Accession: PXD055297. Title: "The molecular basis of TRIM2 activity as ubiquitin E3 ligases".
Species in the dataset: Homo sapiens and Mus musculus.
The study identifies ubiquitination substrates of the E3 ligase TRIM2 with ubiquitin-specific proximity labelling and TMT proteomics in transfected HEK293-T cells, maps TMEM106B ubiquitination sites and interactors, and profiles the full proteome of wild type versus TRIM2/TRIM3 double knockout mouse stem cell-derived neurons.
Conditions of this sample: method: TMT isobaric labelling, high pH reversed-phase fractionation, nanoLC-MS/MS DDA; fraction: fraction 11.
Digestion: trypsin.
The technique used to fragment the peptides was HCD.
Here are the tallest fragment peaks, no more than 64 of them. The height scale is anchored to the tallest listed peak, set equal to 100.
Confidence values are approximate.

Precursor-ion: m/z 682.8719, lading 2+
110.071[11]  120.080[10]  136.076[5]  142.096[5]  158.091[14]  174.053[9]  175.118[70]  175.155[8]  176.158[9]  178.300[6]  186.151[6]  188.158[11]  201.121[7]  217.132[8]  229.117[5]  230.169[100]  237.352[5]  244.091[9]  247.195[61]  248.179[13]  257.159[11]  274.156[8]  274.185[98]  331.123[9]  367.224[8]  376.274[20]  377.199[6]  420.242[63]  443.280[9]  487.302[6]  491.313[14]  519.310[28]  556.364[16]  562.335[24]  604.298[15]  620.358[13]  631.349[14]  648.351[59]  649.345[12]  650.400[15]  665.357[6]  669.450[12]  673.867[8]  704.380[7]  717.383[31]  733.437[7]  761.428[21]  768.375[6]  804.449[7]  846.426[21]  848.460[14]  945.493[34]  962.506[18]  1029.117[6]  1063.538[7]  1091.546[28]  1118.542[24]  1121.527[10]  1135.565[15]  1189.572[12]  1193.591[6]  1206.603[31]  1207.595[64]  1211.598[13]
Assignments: 158.09 [y1-NH3], 175.12 [y1], 201.12 [int(IS)], 229.12 [int(VE)], 230.17 [tag ion], 244.09 [int(NE)], 257.16 [y2-NH3], 274.19 [y2], 331.12 [int(SNE)], 420.24 [b1], 491.31 [a2], 519.31 [b2], 604.30 [y5], 620.36 [a3], 648.35 [b3], 673.87 [p-H2O++], 717.38 [y6], 733.44 [a4], 761.43 [b4], 846.43 [y7], 848.46 [b5], 945.49 [y8], 962.51 [b6], 1091.55 [b7]
Leading candidate: [TMT6plex]-W[Trp->Kynurenin]VEISNEVR - 90%
Monoisotopic mass: 1363.7299 Da; Precursor mass error: -0.5 ppm; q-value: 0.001; Measured neutral mass: 1363.729 Da